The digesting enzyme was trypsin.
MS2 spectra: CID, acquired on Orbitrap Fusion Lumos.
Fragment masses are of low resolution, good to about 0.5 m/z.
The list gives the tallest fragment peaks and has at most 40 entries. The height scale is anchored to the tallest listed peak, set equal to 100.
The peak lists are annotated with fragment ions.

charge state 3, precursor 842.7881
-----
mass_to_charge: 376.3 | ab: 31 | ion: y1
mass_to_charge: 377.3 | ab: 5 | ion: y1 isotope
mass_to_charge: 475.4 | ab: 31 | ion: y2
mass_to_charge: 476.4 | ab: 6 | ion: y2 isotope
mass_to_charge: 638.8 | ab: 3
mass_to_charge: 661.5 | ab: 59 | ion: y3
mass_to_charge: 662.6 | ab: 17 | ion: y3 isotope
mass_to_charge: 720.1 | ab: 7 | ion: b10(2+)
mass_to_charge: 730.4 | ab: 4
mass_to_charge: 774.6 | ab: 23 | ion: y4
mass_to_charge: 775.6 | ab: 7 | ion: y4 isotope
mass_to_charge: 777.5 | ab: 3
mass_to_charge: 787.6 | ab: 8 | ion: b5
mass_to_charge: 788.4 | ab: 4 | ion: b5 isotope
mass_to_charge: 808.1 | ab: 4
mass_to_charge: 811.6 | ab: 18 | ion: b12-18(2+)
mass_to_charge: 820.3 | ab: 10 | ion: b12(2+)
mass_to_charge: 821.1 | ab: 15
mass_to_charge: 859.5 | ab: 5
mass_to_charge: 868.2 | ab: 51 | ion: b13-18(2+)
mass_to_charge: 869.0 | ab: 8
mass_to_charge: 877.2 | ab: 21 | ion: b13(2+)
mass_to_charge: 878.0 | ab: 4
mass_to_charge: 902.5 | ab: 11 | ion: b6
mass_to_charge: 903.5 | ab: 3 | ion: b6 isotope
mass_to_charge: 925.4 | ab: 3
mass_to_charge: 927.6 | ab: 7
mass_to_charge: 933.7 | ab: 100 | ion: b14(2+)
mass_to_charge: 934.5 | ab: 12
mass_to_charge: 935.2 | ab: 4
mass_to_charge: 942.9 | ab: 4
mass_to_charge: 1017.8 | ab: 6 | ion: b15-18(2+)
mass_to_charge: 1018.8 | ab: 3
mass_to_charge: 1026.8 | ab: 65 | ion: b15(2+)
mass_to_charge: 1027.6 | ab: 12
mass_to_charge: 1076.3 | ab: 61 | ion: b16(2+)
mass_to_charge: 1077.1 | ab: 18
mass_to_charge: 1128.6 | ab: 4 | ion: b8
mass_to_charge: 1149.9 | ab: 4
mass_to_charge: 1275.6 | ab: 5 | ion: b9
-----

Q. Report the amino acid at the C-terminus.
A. Lysine, K.

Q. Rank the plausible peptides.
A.
- (+229.16)-DLESIDPEFYNSLIWVK(+229.16), 99%

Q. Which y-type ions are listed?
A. y1, y2, y3 and y4.

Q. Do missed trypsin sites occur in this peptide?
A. Missed sites: 0.